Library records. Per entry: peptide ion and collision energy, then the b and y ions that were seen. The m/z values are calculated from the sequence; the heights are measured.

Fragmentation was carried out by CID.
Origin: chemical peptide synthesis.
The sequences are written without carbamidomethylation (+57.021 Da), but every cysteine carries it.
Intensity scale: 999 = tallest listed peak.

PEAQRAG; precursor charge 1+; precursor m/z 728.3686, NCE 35
227.103 : 20 <b2>
298.140 : 50 <b3>
303.178 : 20 <y3>
426.198 : 60 <b4>
431.236 : 30 <y4>
502.273 : 999 <y5>
582.299 : 300 <b5>
631.316 : 20 <y6>
653.337 : 260 <b6>

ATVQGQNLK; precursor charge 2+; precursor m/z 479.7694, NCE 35
147.113 : 40 <y1>
173.092 : 80 <b2>
260.197 : 60 <y2>
272.160 : 30 <b3>
344.193 : 60 <y6²⁺>
374.240 : 110 <y3>
393.727 : 999 <y7²⁺>
400.219 : 180 <b4>
444.251 : 80 <y8²⁺>
457.241 : 80 <b5>
502.298 : 60 <y4>
559.320 : 839 <y5>
585.299 : 50 <b6>
687.378 : 589 <y6>
699.342 : 40 <b7>
786.447 : 220 <y7>
812.426 : 90 <b8>

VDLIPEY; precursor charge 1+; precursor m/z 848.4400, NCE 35
311.124 : 10 <y2>
328.187 : 60 <b3>
408.177 : 999 <y3>
441.271 : 80 <b4>
521.261 : 60 <y4>
538.324 : 30 <b5>
667.366 : 250 <b6>
749.372 : 10 <y6>

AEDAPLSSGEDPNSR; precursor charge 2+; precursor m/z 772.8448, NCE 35
262.151 : 20 <y2>
316.114 : 150 <b3>
387.151 : 160 <b4>
473.247 : 749 <y4>
474.704 : 150 <y9²⁺>
484.204 : 40 <b5>
579.773 : 909 <y11²⁺>
588.274 : 280 <y5>
597.288 : 150 <b6>
615.291 : 230 <y12²⁺>
672.805 : 90 <y13²⁺>
684.320 : 120 <b7>
717.316 : 80 <y6>
737.326 : 20 <y14²⁺>
828.373 : 30 <b9>
861.370 : 440 <y8>
948.402 : 529 <y9>
957.416 : 130 <b10>
1061.486 : 80 <y10>
1072.443 : 300 <b11>
1158.539 : 999 <y11>
1229.576 : 30 <y12>
1283.539 : 20 <b13>
1344.603 : 30 <y13>
1370.571 : 20 <b14>

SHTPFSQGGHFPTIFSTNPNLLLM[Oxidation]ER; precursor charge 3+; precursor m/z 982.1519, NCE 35
326.146 : 60 <b3>
339.186 : 30 <y5²⁺>
450.204 : 20 <b9²⁺>
451.197 : 30 <y3>
501.276 : 30 <y8²⁺>
564.281 : 50 <y4>
570.267 : 20 <b5>
592.268 : 30 <b11²⁺>
608.821 : 10 <y10²⁺>
640.794 : 20 <b12²⁺>
677.365 : 80 <y5>
691.318 : 30 <b13²⁺>
725.872 : 40 <y12²⁺>
747.860 : 200 <b14²⁺>
785.358 : 20 <b7>
790.449 : 60 <y6>
821.394 : 140 <b15²⁺>
832.937 : 40 <y14²⁺>
842.379 : 30 <b8>
864.910 : 120 <b16²⁺>
881.464 : 180 <y15²⁺>
899.401 : 20 <b9>
904.492 : 60 <y7>
915.434 : 120 <b17²⁺>
954.998 : 440 <y16²⁺>
972.455 : 450 <b18²⁺>
1001.545 : 679 <y8>
1020.982 : 30 <b19²⁺>
1023.527 : 20 <y17²⁺>
1036.459 : 40 <b10>
1078.003 : 60 <b20²⁺>
1080.549 : 50 <y19²⁺>
1115.588 : 180 <y9>
1134.545 : 70 <b21²⁺>
1144.578 : 10 <y20²⁺>
1183.528 : 140 <b11>
1188.094 : 30 <y21²⁺>
1191.087 : 40 <b22²⁺>
1216.635 : 130 <y10>
1247.629 : 80 <b23²⁺>
1303.667 : 180 <y11>
1310.155 : 999 <y23²⁺>
1321.147 : 20 <b24²⁺>
1360.679 : 380 <y24²⁺>
1381.628 : 20 <b13>
1385.668 : 70 <b25²⁺>
1450.736 : 170 <y12>
1494.712 : 30 <b14>
1563.820 : 30 <y13>
1761.920 : 70 <y15>

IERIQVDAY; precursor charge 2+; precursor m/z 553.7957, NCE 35
182.081 : 310 <y1>
243.134 : 40 <b2>
253.118 : 280 <y2>
368.145 : 140 <y3>
370.227 : 20 <b6²⁺>
399.235 : 120 <b3>
427.740 : 100 <b7²⁺>
463.259 : 999 <b8²⁺>
467.214 : 170 <y4>
512.319 : 90 <b4>
595.272 : 50 <y5>
640.378 : 390 <b5>
708.356 : 50 <y6>
739.446 : 529 <b6>
854.473 : 480 <b7>
864.457 : 80 <y7>
925.510 : 599 <b8>
993.500 : 10 <y8>

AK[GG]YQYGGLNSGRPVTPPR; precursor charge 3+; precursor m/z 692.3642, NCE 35
314.182 : 40 <b2>
477.246 : 50 <b3>
483.778 : 20 <y9²⁺>
540.799 : 30 <y10²⁺>
569.341 : 10 <y5>
597.341 : 10 <y11²⁺>
605.304 : 20 <b4>
625.852 : 30 <y12²⁺>
654.363 : 330 <y13²⁺>
666.393 : 40 <y6>
735.894 : 160 <y14²⁺>
768.367 : 20 <b5>
799.924 : 190 <y15²⁺>
881.455 : 999 <y16²⁺>

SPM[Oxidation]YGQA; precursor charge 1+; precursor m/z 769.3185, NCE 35
275.135 : 20 <y3>
332.127 : 80 <b3>
438.198 : 40 <y4>
495.191 : 310 <b4>
552.212 : 270 <b5>
585.234 : 300 <y5>
680.271 : 999 <b6>
682.286 : 90 <y6>